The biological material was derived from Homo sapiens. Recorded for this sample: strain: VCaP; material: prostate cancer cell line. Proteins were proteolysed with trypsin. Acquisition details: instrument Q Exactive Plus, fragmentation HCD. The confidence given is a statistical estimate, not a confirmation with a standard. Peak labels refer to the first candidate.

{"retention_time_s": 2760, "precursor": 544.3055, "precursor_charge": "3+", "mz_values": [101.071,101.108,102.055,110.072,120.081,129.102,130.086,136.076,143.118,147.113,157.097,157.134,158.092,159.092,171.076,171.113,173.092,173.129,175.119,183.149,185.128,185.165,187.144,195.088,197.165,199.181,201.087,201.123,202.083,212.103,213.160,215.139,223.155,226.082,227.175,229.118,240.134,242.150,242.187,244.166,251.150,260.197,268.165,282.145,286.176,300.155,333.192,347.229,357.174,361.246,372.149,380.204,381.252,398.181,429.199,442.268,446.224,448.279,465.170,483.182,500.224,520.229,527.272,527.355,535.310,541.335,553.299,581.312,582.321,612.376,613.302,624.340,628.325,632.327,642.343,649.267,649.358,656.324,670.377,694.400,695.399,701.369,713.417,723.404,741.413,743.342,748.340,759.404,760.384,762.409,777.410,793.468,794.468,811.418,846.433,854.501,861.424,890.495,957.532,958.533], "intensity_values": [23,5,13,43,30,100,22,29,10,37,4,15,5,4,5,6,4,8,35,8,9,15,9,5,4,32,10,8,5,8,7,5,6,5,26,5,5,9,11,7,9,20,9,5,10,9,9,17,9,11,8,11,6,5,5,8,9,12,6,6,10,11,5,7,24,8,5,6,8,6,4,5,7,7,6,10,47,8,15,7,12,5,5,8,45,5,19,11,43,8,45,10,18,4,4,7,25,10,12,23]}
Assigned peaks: 147.113 y(1) +K, 260.197 y(2) +I, 347.229 y(3) +S, 448.279 y(4) +T, 535.310 y(5) +S, 649.358 y(6) +N, 777.410 y(7) +Q, 890.495 y(8) +I, 242.187 b(2) +LK, 442.268 b(4) +EA, 541.335 b(5) +V, 670.377 b(6) +E, 741.413 b(7) +A, 854.501 b(8) +I, 129.102 y(1)-18, 130.086 y(1)-17, 632.327 y(6)-17, 760.384 y(7)-17, 380.204 y(7)-18^2, 723.404 b(7)-18, 713.417 a(7), 282.145 internal-EAV-18, 300.155 internal-EAV, 429.199 internal-EAVE, 101.071 immonium Q, 101.108 immonium K, 102.055 immonium E
Best hit: LKEAVEAIQNSTSIK
Chance of being right: 99%
Other possibilities: none close
Elemental formula: C70H123N19O25; Share of listed intensity explained: 43%; Cleavages seen: 12 of 14; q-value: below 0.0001; Protein match: Cullin-4B (CUL4B, Q13620); Location: 220-234; Taxon: Homo sapiens; Neutral mass: 1629.895 Da; Stretches of unproven order: L1-K2, E3-A4